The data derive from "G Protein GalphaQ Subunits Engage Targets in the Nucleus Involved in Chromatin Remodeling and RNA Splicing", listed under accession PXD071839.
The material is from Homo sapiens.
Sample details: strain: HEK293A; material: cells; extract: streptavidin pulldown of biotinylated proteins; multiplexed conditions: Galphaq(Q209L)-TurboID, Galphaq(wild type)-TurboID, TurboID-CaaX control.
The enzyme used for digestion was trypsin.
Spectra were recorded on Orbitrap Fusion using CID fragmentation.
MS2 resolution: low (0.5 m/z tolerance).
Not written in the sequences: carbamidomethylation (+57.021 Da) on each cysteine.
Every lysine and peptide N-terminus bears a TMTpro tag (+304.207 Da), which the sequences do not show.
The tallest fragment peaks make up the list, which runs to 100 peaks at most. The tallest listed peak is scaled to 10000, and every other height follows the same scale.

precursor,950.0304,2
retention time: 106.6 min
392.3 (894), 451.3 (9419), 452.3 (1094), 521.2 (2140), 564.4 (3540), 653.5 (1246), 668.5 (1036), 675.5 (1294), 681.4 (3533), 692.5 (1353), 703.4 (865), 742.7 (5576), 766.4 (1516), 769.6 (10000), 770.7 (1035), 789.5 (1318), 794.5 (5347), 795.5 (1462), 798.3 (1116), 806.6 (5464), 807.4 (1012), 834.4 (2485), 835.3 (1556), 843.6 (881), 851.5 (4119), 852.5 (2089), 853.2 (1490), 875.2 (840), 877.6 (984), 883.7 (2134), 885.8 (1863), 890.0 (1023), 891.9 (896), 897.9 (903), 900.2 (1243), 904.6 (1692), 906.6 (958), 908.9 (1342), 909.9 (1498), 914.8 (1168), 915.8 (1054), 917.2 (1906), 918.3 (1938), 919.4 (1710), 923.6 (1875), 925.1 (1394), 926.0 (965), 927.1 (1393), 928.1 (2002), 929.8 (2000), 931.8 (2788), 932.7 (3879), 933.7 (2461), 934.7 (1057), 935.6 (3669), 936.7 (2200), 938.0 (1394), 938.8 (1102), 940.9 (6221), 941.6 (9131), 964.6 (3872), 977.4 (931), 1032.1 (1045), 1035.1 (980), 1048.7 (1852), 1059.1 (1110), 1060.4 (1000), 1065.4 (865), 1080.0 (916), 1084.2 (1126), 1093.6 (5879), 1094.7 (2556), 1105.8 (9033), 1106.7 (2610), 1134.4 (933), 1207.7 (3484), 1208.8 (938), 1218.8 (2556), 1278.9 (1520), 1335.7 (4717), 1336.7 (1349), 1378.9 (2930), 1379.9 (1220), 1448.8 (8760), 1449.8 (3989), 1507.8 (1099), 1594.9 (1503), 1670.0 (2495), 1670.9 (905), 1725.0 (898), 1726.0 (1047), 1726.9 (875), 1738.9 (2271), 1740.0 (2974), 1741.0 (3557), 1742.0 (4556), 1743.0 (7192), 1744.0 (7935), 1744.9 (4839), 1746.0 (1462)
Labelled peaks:
y1 +K 451.3
y2 +I 564.4
y3 +Q 692.5
y4 +N 806.6
y5 +E 935.6
y6 +L 1048.7
y7 +G 1105.8
y8 +I 1218.8
y9 +C 1378.9
y10 +E 1507.8
b1 +S 392.3
b2 +E 521.2
b3 +C 681.4
b4 +I 794.5
b5 +G 851.5
b6 +L 964.6
b7 +E 1093.6
b8 +N 1207.7
b9 +Q 1335.7
b10 +I 1448.8
y3-NH3 675.5
a3 653.5
a4 766.4
p-H2O++ 940.9
y1 13C 452.3
b4 13C 795.5
y4 13C 807.4
b5 13C 852.5
y5 13C 936.7
b7 13C 1094.7
y7 13C 1106.7
b8 13C 1208.8
b9 13C 1336.7
y9 13C 1379.9
b10 13C 1449.8
Rank 1: SECIGLENQIK (prob. 0.99)
Intensity explained: 46%
Cleavages seen: 10 of 10
Source protein: HAUS augmin-like complex subunit 6 (HAUS6, Q7Z4H7)
Species: Homo sapiens
Precursor neutral mass: 1898.046 Da